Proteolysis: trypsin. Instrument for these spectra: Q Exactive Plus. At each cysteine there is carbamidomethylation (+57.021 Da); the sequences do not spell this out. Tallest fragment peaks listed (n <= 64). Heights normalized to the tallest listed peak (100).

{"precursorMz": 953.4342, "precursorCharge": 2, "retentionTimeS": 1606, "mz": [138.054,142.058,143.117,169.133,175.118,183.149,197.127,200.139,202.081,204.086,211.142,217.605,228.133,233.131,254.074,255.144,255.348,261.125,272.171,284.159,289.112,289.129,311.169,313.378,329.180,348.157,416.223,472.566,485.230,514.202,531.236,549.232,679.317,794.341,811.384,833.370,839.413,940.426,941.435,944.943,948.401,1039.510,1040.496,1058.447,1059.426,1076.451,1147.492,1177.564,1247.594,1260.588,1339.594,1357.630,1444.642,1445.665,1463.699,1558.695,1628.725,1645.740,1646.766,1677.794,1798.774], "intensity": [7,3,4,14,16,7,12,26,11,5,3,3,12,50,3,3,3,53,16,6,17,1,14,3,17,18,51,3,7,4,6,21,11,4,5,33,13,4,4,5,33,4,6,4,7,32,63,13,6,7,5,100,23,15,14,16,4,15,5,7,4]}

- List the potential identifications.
  1. M(+15.99)LSNSPIAQDTNSDGSPR [99%]

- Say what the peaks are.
  175.12 is y1; 183.15 is internal-PI-CO; 197.13 is b2-CH4SO; 202.08 is internal-SN; 211.14 is internal-PI; 233.13 is a2; 255.14 is y2-NH3; 261.13 is b2; 272.17 is y2; 284.16 is b3-CH4SO; 289.11 is internal-SNS; 348.16 is b3; 416.22 is y4; 485.23 is b5-CH4SO; 549.23 is b5; 679.32 is y13^2+; 833.37 is y8; 941.44 is b9-NH3; 948.40 is y9; 1058.45 is y10-H2O; 1059.43 is y10-NH3; 1076.45 is y10; 1147.49 is y11; 1260.59 is y12; 1357.63 is y13; 1444.64 is y14; 1558.70 is y15; 1628.73 is y16-NH3; 1645.74 is y16

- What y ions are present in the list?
  y1, y2, y4, y8, y9, y10, y11, y12, y13, y14, y15 and y16.

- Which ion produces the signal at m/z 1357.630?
  m/z 1357.630 represents y13, namely the last 13 residues (PIAQDTNSDGSPR), charge 1+.